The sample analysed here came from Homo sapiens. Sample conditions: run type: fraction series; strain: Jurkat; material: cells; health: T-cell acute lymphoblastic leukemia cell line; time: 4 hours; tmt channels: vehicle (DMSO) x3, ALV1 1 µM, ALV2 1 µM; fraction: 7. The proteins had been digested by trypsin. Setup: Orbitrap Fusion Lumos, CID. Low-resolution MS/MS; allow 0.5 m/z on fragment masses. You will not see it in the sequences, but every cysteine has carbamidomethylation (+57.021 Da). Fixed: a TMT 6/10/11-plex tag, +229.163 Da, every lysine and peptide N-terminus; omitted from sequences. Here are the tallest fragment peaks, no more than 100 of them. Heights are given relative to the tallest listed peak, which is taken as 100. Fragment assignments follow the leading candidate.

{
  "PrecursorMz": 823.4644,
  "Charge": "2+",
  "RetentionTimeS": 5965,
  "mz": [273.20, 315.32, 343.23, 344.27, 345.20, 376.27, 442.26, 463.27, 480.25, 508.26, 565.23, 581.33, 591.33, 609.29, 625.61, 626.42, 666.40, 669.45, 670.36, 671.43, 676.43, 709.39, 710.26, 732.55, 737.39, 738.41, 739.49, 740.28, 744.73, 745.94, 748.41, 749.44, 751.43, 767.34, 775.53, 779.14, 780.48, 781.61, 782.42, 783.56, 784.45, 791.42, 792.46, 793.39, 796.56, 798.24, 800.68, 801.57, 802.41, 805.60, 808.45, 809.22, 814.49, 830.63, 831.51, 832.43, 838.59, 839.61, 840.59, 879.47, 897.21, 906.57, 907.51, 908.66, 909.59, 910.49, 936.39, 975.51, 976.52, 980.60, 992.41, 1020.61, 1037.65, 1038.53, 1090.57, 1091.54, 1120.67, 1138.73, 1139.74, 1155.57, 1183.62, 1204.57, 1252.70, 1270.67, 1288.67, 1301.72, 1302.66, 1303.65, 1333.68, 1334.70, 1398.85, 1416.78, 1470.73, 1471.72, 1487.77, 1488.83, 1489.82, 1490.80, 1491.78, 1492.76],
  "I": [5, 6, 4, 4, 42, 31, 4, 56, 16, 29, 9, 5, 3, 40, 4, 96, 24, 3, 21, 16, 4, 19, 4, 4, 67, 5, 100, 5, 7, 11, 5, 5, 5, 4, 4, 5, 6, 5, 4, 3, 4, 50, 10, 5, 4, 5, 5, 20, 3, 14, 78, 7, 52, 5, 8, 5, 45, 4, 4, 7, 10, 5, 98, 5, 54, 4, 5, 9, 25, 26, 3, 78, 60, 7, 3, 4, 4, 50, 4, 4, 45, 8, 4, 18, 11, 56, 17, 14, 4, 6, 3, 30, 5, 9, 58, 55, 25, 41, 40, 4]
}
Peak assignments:
739.49 y(4)
907.51 b(7)
626.42 y(3)
1020.61 b(8)
808.45 b(6)
737.39 b(5)
1037.65 y(8)
463.27 y(2)
1301.72 y(10)
909.59 y(6)
814.49 precursor-H2O++
1138.73 y(9)
1183.62 b(9)
838.59 y(5)
345.20 b(1)
609.29 b(3)
376.27 y(1)
508.26 b(2)
980.60 y(7)
666.40 b(4)
709.39 a(5)
1270.67 b(10)
1302.66 y(10) isotope
480.25 a(2)
1038.53 y(8) isotope
879.47 a(7)
780.48 a(6)
581.33 a(3)
908.66 b(7) isotope
738.41 b(5) isotope
1139.74 y(9) isotope
839.61 y(5) isotope
910.49 y(6) isotope
1120.67 y(9)-H2O
1252.70 b(10)-H2O
591.33 b(3)-H2O
Possible peptides: {"DYTGAAVLYSK": 0.99}
Modified residues: only the fixed ones
Molecular formula: C70[13C]8H122N14[15N]2O22
Cleavages seen: 10 of 10
Organism: Homo sapiens
Neutral mass: 1644.914 Da